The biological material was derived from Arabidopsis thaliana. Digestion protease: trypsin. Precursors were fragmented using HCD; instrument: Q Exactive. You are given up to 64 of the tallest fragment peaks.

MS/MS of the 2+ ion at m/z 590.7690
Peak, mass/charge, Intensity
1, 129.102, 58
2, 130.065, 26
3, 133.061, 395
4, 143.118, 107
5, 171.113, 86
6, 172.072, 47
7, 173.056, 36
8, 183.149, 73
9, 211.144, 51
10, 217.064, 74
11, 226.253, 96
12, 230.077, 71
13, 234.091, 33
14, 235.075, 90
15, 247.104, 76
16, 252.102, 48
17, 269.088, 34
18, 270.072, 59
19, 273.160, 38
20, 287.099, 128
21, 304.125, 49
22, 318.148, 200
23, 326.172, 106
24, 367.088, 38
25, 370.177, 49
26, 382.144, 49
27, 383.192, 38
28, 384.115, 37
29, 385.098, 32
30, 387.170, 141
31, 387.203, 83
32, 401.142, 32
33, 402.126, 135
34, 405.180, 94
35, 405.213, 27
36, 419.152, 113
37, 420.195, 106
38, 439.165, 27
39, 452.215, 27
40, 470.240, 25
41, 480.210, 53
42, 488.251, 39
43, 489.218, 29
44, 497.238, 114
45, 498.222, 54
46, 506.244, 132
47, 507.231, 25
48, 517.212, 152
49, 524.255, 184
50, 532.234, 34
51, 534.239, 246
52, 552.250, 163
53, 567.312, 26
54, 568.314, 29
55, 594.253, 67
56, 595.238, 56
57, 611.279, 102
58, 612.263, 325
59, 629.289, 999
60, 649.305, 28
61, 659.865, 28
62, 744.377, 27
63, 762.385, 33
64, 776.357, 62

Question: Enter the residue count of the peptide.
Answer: The peptide has 11 residues.

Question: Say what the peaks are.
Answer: 133.061 [y1 +N]; 247.104 [y2 +N]; 304.125 [y3 +G]; 419.152 [y4 +D]; 532.234 [y5 +L]; 629.289 [y6 +P]; 776.357 [y7 +F]; 171.113 [b2 +GL]; 318.148 [b3 +M(ox)]; 405.180 [b4 +S]; 552.250 [b5 +F]; 649.305 [b6 +P]; 762.385 [b7 +L]; 230.077 [y2-NH3]; 287.099 [y3-NH3]; 401.142 [y4-H2O]; 402.126 [y4-NH3]; 611.279 [y6-H2O]; 612.263 [y6-NH3]; 387.170 [b4-H2O]; 488.251 [b5-CH4SO]; 534.239 [b5-H2O]; 744.377 [b7-H2O]; 143.118 [a2]; 524.255 [a5]; 172.072 [internal-GN]; 173.056 [internal-DG]; 183.149 [internal-PL-CO]; 211.144 [internal-PL]; 217.064 [internal-M(ox)S-H2O]; 235.075 [internal-M(ox)S]; 326.172 [internal-PLD]; 382.144 [internal-M(ox)SF]; 383.192 [internal-PLDG]; 497.238 [internal-PLDGN]

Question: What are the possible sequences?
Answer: GLM(ox)SFPLDGNN
Certainty: very high

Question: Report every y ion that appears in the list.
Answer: y1, y2, y3, y4, y5, y6 and y7.

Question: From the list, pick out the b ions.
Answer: b2, b3, b4, b5, b6 and b7.